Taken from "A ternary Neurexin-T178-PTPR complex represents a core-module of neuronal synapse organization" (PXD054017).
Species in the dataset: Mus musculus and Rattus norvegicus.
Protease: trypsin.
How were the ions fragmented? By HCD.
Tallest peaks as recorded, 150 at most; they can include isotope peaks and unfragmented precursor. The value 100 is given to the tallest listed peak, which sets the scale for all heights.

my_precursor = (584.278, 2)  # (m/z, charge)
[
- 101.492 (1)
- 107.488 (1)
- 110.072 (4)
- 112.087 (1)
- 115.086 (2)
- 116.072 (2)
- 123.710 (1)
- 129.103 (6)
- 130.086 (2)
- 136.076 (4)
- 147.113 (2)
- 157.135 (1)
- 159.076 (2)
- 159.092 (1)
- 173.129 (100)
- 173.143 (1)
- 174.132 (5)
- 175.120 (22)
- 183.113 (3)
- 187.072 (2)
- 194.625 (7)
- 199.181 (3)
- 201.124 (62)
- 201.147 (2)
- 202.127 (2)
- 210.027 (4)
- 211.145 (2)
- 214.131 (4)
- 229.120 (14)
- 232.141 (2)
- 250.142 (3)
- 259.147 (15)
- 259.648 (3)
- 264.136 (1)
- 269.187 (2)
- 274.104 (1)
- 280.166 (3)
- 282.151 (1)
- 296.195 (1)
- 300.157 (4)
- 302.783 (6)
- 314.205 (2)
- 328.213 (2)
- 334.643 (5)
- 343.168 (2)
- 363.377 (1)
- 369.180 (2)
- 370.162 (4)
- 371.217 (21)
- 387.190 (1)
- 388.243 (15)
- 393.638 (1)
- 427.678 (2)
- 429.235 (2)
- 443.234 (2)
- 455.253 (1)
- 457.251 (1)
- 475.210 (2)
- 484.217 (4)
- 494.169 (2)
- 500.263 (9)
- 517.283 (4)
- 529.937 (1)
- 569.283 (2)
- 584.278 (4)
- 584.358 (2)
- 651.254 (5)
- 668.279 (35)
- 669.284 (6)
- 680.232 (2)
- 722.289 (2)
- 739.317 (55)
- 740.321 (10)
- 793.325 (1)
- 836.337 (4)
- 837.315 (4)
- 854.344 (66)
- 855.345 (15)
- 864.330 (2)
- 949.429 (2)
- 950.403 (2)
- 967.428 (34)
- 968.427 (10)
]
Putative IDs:
1. SLLDAC(+47.98)EGRR 90%
Modifications: trioxidation on C6
Calculated monoisotopic mass: 1166.5350 Da
Cleavages seen: 7 of 9
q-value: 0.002
Precursor neutral mass: 1166.541 Da
Residues the ladder does not order: S1-L2, G8-R9
Annotation: a2 (173.129), y7 (854.344), b2 (201.124), y6 (739.317), y5 (668.279), y8 (967.428), y1 (175.120), y3-NH3 (371.217), y3 (388.243), y7 iso1 (855.345), LD internal (229.120), y8 iso1 (968.427), y6 iso1 (740.321), y5 iso1 (669.284), y5^2+ (334.643), a2 iso1 (174.132), y4 (517.283), GR internal (214.131), y8^2+ (484.217), y7-H2O (836.337), prec^2+ (584.278), y6^2+ (370.162), LDA internal (300.157), b2-H2O (183.113), y8-H2O^2+ (475.210), y8-NH3 (950.403), DA-CO internal (159.076), b3 (314.205), y6-NH3 (722.289), b4 (429.235), y8-H2O (949.429), b2 iso1 (202.127), DA internal (187.072), y7^2+ (427.678), C(+47.98)EGR internal (494.169), b3-H2O (296.195), R-NH3 immonium (112.087)